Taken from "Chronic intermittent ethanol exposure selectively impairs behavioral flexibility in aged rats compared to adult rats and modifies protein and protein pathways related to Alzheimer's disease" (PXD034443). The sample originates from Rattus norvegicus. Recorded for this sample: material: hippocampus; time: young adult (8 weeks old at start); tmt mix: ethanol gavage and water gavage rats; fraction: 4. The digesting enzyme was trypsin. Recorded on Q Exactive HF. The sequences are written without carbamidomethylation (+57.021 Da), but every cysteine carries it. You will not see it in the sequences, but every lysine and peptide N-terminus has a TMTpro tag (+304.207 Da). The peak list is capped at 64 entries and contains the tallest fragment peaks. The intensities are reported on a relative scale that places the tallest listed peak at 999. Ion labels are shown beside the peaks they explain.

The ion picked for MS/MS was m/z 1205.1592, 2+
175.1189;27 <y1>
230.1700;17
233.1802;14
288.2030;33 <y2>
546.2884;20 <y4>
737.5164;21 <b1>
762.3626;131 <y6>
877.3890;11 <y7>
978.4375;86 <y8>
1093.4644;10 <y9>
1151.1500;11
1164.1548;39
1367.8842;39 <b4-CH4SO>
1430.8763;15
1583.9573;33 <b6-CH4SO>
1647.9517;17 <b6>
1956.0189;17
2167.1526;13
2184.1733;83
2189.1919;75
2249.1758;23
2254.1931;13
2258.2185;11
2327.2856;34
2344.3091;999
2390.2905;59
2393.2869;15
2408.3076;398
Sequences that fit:
- KM(+15.99)KDTDSEEEIR, 99%
Modifications: oxidation on M2
Elemental formula: C83[13C]21H176N20[15N]6O35S
Monoisotopic mass: 2408.3039 Da
Explained intensity: 19%
Cleavages seen: 8 of 11
Measured neutral mass: 2408.304 Da
Order not fixed by the main ion series: M2-K3, S7-E8